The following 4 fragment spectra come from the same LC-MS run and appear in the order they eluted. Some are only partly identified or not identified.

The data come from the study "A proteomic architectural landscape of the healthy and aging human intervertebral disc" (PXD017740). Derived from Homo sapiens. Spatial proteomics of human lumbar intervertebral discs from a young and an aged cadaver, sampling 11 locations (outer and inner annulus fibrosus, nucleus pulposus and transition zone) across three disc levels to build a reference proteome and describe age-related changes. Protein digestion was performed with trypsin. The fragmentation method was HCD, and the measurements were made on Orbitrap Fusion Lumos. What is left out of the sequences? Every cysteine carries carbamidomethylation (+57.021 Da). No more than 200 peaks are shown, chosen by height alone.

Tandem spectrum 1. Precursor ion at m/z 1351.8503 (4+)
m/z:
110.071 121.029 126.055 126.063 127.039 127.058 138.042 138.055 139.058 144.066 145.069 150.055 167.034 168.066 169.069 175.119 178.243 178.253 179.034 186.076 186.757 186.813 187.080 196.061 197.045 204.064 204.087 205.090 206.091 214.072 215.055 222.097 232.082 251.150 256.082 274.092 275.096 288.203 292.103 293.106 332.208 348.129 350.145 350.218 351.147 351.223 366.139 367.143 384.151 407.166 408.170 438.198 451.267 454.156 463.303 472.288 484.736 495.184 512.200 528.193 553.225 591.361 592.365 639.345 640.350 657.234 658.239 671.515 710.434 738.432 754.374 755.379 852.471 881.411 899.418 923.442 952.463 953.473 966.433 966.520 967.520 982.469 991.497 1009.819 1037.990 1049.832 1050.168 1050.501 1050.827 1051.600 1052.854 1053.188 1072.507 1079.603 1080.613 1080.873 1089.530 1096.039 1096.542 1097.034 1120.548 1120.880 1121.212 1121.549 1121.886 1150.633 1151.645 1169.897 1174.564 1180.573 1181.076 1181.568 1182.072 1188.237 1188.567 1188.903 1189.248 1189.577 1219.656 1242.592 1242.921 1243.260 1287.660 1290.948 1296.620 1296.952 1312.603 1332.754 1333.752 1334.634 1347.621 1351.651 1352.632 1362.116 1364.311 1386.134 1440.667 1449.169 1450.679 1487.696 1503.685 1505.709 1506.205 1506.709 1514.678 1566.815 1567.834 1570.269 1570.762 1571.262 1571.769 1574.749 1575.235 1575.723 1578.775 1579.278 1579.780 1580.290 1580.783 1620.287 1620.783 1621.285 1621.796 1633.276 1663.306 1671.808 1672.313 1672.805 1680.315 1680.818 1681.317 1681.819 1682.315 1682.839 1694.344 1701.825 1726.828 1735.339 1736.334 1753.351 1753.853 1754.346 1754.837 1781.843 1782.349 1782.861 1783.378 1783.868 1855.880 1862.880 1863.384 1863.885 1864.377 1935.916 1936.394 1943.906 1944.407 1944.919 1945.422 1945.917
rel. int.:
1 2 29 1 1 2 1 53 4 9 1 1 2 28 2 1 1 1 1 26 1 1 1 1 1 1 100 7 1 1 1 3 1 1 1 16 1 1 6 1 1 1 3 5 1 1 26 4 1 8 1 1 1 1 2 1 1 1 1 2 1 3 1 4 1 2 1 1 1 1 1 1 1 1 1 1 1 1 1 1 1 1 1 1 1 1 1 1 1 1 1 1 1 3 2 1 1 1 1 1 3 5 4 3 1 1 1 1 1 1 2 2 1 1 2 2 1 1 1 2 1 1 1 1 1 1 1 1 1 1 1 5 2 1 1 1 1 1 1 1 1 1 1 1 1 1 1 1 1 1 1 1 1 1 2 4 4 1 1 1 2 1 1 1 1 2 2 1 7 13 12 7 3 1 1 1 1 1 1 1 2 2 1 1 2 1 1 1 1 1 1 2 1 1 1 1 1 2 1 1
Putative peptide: VIHLQFNNIASITDDTFCKAN[Glycan:HexNAc5Hex4NeuAc2]DTSYIR selected as M+2 - fairly confident
Matched intensity: 70%
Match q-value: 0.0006
Fragment annotation: 175.12 (y(1)), 639.35 (y(5)), 350.22 (b(3)), 463.30 (b(4)), 591.36 (b(5)), 738.43 (b(6)), 966.52 (b(8)), 1079.60 (b(9)), 1150.63 (b(10)), 710.43 (a(6)), 1051.60 (a(9)), 138.06 (oxonium HexNAc fragment), 144.07 (oxonium HexNAc fragment), 168.07 (oxonium HexNAc-2H2O), 186.08 (oxonium HexNAc-H2O), 204.09 (oxonium HexNAc), 274.09 (oxonium NeuAc-H2O), 292.10 (oxonium NeuAc), 366.14 (oxonium HexHexNAc), 528.19 (oxonium Hex2HexNAc), 657.23 (oxonium HexHexNAcNeuAc), 1052.85 (Y0^3), 1120.55 (Y1^3), 1578.78 (Y0^2), 1680.32 (Y1^2), 1781.84 (Y2^2), 251.15 (internal IH), 139.06 (oxonium HexNAc fragment 13C), 145.07 (oxonium HexNAc fragment 13C), 169.07 (oxonium HexNAc-2H2O 13C), 187.08 (oxonium HexNAc-H2O 13C), 205.09 (oxonium HexNAc 13C), 206.09 (oxonium HexNAc 13C2), 275.10 (oxonium NeuAc-H2O 13C), 293.11 (oxonium NeuAc 13C), 351.22 (b(3) 13C), 367.14 (oxonium HexHexNAc 13C), 592.37 (b(5) 13C), 640.35 (y(5) 13C), 658.24 (oxonium HexHexNAcNeuAc 13C), 967.52 (b(8) 13C), 1053.19 (Y0^3 13C), 1080.61 (b(9) 13C), 1120.88 (Y1^3 13C), 1121.21 (Y1^3 13C2), 1121.55 (Y1^3 13C3), 1151.65 (b(10) 13C), 1579.28 (Y0^2 13C), 1579.78 (Y0^2 13C2), 1580.29 (Y0^2 13C3), 1680.82 (Y1^2 13C), 1681.32 (Y1^2 13C2), 1681.82 (Y1^2 13C3), 1782.35 (Y2^2 13C), 1782.86 (Y2^2 13C2), 1783.38 (Y2^2 13C3)

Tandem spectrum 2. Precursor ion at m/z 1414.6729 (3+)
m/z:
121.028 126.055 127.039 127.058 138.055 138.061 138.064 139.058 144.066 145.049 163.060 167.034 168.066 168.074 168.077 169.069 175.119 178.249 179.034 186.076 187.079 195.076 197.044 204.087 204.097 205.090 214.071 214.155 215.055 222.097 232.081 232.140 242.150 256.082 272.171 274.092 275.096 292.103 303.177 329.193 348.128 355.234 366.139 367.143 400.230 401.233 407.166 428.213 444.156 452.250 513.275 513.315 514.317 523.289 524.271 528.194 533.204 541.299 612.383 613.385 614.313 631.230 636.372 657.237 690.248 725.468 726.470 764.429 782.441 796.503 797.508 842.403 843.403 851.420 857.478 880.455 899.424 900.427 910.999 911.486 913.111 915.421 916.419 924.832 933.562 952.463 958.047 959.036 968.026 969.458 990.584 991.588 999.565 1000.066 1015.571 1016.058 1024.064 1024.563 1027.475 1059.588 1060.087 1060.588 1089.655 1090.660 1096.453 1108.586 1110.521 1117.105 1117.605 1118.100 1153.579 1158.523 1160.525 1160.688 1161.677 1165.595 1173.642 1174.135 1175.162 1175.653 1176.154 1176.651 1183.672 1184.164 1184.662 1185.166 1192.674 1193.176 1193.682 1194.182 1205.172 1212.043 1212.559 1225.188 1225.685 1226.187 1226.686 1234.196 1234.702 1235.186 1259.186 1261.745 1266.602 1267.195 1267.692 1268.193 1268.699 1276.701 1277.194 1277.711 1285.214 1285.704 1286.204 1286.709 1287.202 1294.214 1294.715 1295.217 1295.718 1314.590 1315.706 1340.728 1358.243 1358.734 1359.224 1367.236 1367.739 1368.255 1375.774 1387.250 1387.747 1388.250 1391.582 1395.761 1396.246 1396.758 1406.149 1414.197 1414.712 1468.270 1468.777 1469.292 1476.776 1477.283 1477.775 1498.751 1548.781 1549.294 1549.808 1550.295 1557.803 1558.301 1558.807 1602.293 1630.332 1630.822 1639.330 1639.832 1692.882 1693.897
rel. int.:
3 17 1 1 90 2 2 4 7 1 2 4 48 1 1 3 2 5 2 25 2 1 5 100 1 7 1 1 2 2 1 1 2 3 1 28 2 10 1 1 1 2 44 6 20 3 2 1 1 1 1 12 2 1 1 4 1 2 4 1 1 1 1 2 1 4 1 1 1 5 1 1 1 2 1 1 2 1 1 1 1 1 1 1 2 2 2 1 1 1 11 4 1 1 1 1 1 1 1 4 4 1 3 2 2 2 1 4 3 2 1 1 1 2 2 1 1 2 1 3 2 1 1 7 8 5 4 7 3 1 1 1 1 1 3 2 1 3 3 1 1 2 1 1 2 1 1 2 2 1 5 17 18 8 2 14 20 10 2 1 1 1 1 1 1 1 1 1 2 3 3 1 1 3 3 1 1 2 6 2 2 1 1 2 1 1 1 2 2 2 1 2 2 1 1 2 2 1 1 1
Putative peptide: unknown

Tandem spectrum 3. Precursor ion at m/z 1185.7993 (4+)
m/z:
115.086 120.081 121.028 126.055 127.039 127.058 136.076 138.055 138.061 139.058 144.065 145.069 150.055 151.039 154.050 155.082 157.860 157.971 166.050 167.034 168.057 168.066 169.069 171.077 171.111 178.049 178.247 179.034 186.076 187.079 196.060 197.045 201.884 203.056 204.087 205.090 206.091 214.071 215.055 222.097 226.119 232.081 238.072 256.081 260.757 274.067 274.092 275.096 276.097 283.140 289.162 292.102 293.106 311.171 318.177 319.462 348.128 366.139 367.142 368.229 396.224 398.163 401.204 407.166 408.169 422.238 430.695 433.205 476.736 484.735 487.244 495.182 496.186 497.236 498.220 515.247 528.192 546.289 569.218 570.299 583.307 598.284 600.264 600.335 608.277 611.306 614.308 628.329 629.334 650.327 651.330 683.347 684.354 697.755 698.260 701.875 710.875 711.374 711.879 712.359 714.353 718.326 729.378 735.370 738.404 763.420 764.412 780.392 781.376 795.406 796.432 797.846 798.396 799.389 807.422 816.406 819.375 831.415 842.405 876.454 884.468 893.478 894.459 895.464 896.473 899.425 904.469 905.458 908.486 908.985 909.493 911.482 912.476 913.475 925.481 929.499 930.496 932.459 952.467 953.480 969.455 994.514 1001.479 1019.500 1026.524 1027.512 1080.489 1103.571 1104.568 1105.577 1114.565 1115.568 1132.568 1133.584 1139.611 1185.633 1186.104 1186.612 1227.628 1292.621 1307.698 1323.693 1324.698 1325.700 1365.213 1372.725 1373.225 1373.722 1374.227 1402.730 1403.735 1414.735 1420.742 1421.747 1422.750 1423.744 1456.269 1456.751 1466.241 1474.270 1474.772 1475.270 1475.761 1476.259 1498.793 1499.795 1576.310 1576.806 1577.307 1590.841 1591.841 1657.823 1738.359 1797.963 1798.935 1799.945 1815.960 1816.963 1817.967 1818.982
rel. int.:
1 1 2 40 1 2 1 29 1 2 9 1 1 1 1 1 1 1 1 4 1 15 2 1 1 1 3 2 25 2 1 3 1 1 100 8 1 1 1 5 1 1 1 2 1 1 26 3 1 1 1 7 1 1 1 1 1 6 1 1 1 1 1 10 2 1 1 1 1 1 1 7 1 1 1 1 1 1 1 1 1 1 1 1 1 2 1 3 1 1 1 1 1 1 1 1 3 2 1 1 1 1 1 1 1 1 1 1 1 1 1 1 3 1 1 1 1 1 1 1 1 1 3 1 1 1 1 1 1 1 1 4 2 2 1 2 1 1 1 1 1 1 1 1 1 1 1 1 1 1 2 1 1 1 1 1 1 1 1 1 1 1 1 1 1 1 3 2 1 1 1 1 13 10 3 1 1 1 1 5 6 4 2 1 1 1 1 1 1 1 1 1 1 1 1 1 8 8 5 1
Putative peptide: none found

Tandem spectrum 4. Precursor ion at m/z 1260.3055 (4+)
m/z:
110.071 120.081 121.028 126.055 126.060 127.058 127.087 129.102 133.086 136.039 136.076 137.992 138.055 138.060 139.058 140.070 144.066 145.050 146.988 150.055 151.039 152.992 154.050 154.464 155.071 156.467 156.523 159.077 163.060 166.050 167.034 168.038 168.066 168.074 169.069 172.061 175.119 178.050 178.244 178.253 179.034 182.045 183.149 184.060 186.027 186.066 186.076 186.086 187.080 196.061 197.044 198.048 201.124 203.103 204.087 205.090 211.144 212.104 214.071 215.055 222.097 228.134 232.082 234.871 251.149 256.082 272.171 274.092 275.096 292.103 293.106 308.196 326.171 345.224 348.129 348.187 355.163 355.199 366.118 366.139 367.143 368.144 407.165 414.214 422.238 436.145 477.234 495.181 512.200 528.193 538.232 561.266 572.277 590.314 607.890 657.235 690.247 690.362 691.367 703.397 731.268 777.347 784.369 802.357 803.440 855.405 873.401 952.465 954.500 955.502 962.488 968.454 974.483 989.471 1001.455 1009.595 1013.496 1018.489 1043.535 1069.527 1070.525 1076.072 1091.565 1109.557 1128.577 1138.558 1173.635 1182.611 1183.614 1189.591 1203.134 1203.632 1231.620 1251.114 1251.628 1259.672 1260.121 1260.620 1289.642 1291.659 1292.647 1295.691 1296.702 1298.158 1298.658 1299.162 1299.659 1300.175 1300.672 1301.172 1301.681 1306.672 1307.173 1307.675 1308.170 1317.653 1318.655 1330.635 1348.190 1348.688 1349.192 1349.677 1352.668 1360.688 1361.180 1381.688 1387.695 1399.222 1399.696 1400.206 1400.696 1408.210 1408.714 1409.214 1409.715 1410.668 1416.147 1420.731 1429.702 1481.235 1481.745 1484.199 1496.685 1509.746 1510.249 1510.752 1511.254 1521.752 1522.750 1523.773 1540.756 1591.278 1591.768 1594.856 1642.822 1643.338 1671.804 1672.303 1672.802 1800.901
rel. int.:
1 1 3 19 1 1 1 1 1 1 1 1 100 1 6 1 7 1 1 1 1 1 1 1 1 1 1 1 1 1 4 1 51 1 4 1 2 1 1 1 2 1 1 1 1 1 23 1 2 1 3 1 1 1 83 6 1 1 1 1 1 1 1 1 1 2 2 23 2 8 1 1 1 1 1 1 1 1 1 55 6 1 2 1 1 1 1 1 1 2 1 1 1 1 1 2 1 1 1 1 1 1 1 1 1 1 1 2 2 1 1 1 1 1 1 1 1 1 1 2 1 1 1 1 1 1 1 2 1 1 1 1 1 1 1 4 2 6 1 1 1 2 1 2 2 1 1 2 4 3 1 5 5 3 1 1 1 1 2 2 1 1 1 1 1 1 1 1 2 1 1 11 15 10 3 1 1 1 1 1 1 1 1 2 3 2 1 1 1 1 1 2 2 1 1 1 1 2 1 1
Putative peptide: AFENVTDLQWLILDHNLLENSK, glycosylated (about 2426 Da of glycan, composition uncertain) - fairly confident
Fragment annotation: 477.23 (y(4)), 954.50 (y(8)), 1069.53 (y(9)), 1182.61 (y(10)), 1295.69 (y(11)), 561.27 (b(5)), 129.10 (y(1)-18), 138.06 (oxonium HexNAc fragment), 144.07 (oxonium HexNAc fragment), 168.07 (oxonium HexNAc-2H2O), 186.08 (oxonium HexNAc-H2O), 204.09 (oxonium HexNAc), 366.14 (oxonium HexHexNAc), 528.19 (oxonium Hex2HexNAc), 1306.67 (Y0^2), 1408.21 (Y1^2), 1509.75 (Y2^2), 201.12 (internal VT), 228.13 (internal NL), 139.06 (oxonium HexNAc fragment 13C), 169.07 (oxonium HexNAc-2H2O 13C), 187.08 (oxonium HexNAc-H2O 13C), 205.09 (oxonium HexNAc 13C), 367.14 (oxonium HexHexNAc 13C), 368.14 (oxonium HexHexNAc 13C2), 955.50 (y(8) 13C), 1070.53 (y(9) 13C), 1183.61 (y(10) 13C), 1296.70 (y(11) 13C), 1307.17 (Y0^2 13C), 1307.68 (Y0^2 13C2), 1308.17 (Y0^2 13C3), 1408.71 (Y1^2 13C), 1409.21 (Y1^2 13C2), 1409.72 (Y1^2 13C3), 1510.25 (Y2^2 13C), 1510.75 (Y2^2 13C2), 1511.25 (Y2^2 13C3)